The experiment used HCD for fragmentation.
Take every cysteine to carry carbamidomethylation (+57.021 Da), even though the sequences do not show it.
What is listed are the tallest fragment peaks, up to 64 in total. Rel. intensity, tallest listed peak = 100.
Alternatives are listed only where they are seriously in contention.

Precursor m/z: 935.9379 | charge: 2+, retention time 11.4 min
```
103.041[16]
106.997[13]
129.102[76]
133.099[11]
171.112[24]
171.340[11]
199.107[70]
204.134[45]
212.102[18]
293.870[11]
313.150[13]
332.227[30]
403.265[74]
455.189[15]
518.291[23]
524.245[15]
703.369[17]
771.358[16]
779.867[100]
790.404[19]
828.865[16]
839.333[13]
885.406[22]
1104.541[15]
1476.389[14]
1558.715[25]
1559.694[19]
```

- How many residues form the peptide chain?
  Residue count: 17.

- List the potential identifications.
  TPNPNQDQWSGQN[Deamidated]AKGK [0.99]

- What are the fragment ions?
  y1-H2O+ at 129.102; a2+ at 171.112; b2+ at 199.107; y2+ at 204.134; int. PN at 212.102; b3+ at 313.150; y3+ at 332.227; y4+ at 403.265; int. PNQD at 455.189; y5+ at 518.291; b5+ at 524.245; y7+ at 703.369; y14-NH3++ at 771.358; y14++ at 779.867; y8+ at 790.404; y16++ at 885.406; y10+ at 1104.541; y14+ at 1558.715

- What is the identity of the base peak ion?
  m/z 779.867 represents y14++, namely the last 14 residues (PNQDQWSGQNAKGK), charge 2+.

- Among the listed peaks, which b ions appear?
  b2, b3 and b5.